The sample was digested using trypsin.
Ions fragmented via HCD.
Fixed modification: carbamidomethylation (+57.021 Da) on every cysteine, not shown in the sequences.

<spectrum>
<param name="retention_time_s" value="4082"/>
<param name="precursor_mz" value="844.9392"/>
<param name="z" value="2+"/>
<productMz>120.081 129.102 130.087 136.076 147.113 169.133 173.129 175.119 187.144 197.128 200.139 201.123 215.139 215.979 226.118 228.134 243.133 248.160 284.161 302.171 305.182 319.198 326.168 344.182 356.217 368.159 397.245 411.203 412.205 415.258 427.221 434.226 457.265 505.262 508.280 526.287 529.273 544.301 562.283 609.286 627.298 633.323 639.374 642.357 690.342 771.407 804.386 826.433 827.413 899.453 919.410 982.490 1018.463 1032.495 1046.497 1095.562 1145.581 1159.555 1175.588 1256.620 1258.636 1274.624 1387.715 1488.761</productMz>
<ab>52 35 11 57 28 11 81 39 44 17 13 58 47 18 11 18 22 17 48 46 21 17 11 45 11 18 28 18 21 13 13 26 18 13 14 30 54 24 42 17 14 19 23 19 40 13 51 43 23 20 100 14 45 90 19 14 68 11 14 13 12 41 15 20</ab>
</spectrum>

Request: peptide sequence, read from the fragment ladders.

The precursor's neutral mass is 1687.864 Da, given m/z 844.9392 and charge 2+.

y ions, from the C-terminus, starting at water plus a proton (19.018):
y1 147.113: +128.095 = K
y2 248.160: +101.047 = T
y3 319.198: +71.038 = A
y4 434.226: +115.028 = D
y5 505.262: +71.036 = A
y6 562.283: +57.021 = G
y7 633.323: +71.040 = A
y8 690.342: +57.019 = G
y9 804.386: +114.044 = N
y10 919.410: +115.024 = D
y11 1032.495: +113.085 = L/I
y12 1145.581: +113.086 = L/I
y13 1274.624: +129.043 = E
y14 1387.715: +113.091 = L/I
y15 1488.761: +101.046 = T
Spacing between the final y ion and MH+: 200.11 = a gap (could be L/I + S, or T + V, in either order)

b ladder, starting at 1.007 for a proton, read from the N-terminus:
b2 201.123: +200.116 = a gap (could be L/I + S, or T + V, in either order)
b3 302.171: +101.048 = T
b4 415.258: +113.087 = L/I
b5 544.301: +129.043 = E

Result: [gap 200.116]TLELLDNGAGADATK, incomplete where a mass is shown. Mass does not tell L from I, so L stands for either.

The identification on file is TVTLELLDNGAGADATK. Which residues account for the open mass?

TV weighs 200.116, for the gap of 200.116.
The peptide's calculated mass is 1687.863 Da.

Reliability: 99%
Fragment ions:
147.113: y(1)
248.160: y(2)
319.198: y(3)
434.226: y(4)
505.262: y(5)
562.283: y(6)
633.323: y(7)
690.342: y(8)
804.386: y(9)
919.410: y(10)
1032.495: y(11)
1145.581: y(12)
1274.624: y(13)
1387.715: y(14)
1488.761: y(15)
201.123: b(2)
302.171: b(3)
415.258: b(4)
544.301: b(5)
129.102: y(1)-H2O
130.087: y(1)-NH3
1256.620: y(13)-H2O
284.161: b(3)-H2O
397.245: b(4)-H2O
526.287: b(5)-H2O
639.374: b(6)-H2O
173.129: a(2)
187.144: int TL-CO
197.128: int TL-H2O
215.139: int TL
243.133: int LE
344.182: int TLE
356.217: int LEL
457.265: int TLEL